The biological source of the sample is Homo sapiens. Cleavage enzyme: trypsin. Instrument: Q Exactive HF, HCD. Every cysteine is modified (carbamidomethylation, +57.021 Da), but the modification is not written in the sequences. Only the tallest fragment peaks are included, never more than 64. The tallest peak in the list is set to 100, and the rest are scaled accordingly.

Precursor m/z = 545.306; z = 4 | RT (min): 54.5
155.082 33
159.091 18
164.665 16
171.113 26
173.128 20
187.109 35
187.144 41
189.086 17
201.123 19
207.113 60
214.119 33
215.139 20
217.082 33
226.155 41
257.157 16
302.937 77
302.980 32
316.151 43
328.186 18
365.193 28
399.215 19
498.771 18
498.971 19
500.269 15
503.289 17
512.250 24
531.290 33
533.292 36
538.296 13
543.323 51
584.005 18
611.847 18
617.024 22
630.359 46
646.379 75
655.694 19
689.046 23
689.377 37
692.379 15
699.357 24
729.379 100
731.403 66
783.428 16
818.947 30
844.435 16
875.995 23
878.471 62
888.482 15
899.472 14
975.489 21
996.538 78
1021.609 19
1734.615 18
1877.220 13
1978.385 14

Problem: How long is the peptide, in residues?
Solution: The peptide is 20 residues long.

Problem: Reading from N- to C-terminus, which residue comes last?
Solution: That is lysine (K).

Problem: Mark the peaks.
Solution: 503.289 -> y_4, 729.379 -> y_6, 365.193 -> y_6++, 899.472 -> y_8, 996.538 -> y_9, 498.771 -> y_9++, 783.428 -> y_14++, 818.947 -> y_15++, 584.005 -> y_16+++, 617.024 -> y_17+++, 689.046 -> y_19+++, 215.139 -> b_2, 187.144 -> a_2, 316.151 -> int. TDV, 328.186 -> int. DVL, 689.377 -> y_19+++ iso1

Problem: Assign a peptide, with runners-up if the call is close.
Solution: ITDVLAKSEPKPGLPEDLQK
Assignment confidence: 99%

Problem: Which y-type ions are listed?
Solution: y4, y6, y8, y9, y14, y15, y16, y17 and y19.

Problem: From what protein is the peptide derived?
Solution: Protein CMSS1 (CMSS1, Q9BQ75), residues 78 to 97.